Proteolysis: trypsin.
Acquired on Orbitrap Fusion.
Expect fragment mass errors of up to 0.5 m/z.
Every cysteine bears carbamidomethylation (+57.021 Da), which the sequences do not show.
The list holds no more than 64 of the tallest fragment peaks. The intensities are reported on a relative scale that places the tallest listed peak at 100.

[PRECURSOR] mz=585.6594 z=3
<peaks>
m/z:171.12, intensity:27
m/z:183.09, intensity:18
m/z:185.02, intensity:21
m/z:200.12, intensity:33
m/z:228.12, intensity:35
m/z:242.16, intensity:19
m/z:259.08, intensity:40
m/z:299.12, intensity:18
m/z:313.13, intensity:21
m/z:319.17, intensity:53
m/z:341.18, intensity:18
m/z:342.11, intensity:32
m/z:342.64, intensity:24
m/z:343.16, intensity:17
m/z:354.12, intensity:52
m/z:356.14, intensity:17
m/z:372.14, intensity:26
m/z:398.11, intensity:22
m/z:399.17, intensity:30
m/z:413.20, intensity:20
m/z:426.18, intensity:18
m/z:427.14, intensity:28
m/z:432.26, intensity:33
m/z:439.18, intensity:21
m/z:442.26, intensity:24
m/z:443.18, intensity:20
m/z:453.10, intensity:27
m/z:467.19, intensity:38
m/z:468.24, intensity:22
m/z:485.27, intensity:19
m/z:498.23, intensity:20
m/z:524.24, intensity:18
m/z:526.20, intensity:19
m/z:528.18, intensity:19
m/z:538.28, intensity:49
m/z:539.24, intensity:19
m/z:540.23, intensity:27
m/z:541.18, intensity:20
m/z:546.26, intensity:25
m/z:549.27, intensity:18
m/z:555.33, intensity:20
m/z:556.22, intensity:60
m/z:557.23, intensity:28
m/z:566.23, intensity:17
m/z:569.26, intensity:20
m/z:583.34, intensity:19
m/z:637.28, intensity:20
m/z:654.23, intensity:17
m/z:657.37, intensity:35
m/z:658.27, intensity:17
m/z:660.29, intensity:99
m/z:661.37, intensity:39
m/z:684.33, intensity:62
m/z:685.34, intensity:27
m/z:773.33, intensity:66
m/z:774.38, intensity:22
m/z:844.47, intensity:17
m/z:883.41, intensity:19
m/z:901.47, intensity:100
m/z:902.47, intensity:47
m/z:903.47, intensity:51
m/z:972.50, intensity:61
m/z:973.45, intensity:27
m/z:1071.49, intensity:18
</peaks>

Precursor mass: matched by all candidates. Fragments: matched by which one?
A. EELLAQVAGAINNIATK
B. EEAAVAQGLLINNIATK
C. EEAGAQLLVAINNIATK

EELLAQVAGAINNIATK, listed as A. Matched b and y fragment ions: 14 for A, 6 for B and 8 for C.

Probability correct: 0.99
Fragment matches: y9 at 901.47 | y6 at 660.29 | y7 at 773.33 | b6 at 684.33 | y10 at 972.50 | b5 at 556.22 | y3 at 319.17 | b3-H2O at 354.12 | b5-H2O at 538.28 | y9 13C at 902.47 | b2 at 259.08 | y6 13C at 661.37 | b4-H2O at 467.19 | y4 at 432.26 | b5 13C at 557.23 | b6 13C at 685.34 | y10 13C at 973.45 | b3 at 372.14 | y5 at 546.26 | y7 13C at 774.38 | b4 at 485.27 | y9-H2O or a9 at 883.41 | b5-H2O 13C at 539.24 | y11 at 1071.49 | y8 at 844.47